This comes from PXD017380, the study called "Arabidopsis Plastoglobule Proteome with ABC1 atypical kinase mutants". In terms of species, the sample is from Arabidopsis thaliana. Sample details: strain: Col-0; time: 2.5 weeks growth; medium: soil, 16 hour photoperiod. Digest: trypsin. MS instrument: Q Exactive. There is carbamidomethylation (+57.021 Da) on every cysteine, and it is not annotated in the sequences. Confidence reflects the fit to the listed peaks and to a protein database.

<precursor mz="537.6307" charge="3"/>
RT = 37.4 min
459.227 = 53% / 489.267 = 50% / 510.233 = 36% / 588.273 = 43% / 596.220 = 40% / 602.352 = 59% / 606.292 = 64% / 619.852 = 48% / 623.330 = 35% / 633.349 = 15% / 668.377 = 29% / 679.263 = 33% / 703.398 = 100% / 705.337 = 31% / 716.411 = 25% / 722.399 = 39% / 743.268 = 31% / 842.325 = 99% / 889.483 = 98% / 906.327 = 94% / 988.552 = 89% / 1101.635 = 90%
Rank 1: FQPHLVWTLDQVK (confidence 99%)
Mods: none
Elemental formula: C77H115N19O19
Precursor error: +5.3 ppm
Explained intensity: 54%
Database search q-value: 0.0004
Order taken from the database: F1-Q2, D10-K13
Interpreted peaks:
m/z 703.398: y6
m/z 889.483: y7
m/z 1101.635: y9
m/z 988.552: y8
m/z 602.352: y5
m/z 489.267: y4
m/z 619.852: y10++
m/z 722.399: b6
m/z 623.330: b5
m/z 668.377: y11++
m/z 633.349: internal PHLVW